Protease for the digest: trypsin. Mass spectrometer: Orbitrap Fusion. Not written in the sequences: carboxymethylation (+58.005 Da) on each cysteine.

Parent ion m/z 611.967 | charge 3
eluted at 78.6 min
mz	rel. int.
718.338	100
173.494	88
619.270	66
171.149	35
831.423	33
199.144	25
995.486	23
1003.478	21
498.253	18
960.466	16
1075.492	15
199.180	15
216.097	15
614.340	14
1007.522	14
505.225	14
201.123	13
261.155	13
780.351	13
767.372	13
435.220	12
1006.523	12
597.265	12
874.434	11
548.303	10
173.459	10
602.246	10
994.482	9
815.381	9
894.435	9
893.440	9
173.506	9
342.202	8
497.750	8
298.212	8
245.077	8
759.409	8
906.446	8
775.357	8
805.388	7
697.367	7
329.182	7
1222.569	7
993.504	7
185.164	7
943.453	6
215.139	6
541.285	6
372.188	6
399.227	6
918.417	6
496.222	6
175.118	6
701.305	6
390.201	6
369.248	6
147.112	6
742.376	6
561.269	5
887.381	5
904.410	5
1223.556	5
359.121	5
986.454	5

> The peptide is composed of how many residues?
It contains 16 residues.

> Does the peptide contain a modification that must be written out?
No reportable modification.

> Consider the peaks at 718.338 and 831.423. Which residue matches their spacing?
The spacing comes out at 113.085. That corresponds to leucine or isoleucine (L/I), residue mass 113.084.

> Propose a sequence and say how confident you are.
VVVAENFDEIVNDENK (near certain, 99%)

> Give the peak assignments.
718.338 -> y6, 619.270 -> y5, 171.149 -> a2, 831.423 -> y7, 199.144 -> b2, 1003.478 -> b9, 960.466 -> y8, 1075.492 -> y9, 505.225 -> y4, 261.155 -> y2, 874.434 -> b8, 602.246 -> y5-NH3, 342.202 -> int. EIV, 298.212 -> b3, 245.077 -> int. DE, 759.409 -> b7, 1222.569 -> y10, 943.453 -> y8-NH3, 372.188 -> y3-H2O, 399.227 -> int. VVAE, 701.305 -> y6-NH3, 390.201 -> y3, 369.248 -> b4, 147.112 -> y1, 742.376 -> b7-NH3, 359.121 -> int. NDE, 986.454 -> b9-NH3

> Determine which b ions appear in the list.
b2, b3, b4, b7, b8 and b9.